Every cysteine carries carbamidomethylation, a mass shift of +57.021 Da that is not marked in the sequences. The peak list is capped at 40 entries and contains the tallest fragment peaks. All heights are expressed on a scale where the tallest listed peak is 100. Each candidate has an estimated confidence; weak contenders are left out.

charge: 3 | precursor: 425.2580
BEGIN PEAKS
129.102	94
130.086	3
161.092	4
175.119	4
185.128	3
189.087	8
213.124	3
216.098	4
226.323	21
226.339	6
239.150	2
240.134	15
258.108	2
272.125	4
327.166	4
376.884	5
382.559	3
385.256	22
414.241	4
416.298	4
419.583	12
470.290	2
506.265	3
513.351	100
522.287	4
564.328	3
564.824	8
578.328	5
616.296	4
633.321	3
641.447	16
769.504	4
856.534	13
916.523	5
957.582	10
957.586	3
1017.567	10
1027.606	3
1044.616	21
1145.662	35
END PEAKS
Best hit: KTSTSQKPLRK 99%
Molecular formula: C54H100N18O17
Calculated monoisotopic mass: 1272.7514 Da
Error: +0.6 ppm
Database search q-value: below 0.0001
Taxon: Rattus norvegicus
Neutral mass: 1272.752 Da
Residues the ladder does not order: L9-R10
Ions assigned: y1-H2O (129.102), y1-NH3 (130.086), internal TS-CO (161.092), internal TS (189.087), b2-NH3 (213.124), internal SQ (216.098), y10+++ (382.559), y6++ (385.256), y3 (416.298), precursor-NH3+++ (419.583), y8-H2O++ (470.290), y4 (513.351), b10++ (564.328), y10-NH3++ (564.824), b6-NH3 (616.296), b6 (633.321), y5 (641.447), y6 (769.504), y7 (856.534), y8 (957.586), y9 (1044.616), y10 (1145.662)

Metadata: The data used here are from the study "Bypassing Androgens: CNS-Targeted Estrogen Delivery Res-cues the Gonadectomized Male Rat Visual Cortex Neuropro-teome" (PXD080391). Sample organism: Rattus norvegicus. The digestion used trypsin. Tandem mass spectra were obtained on Orbitrap Exploris 480.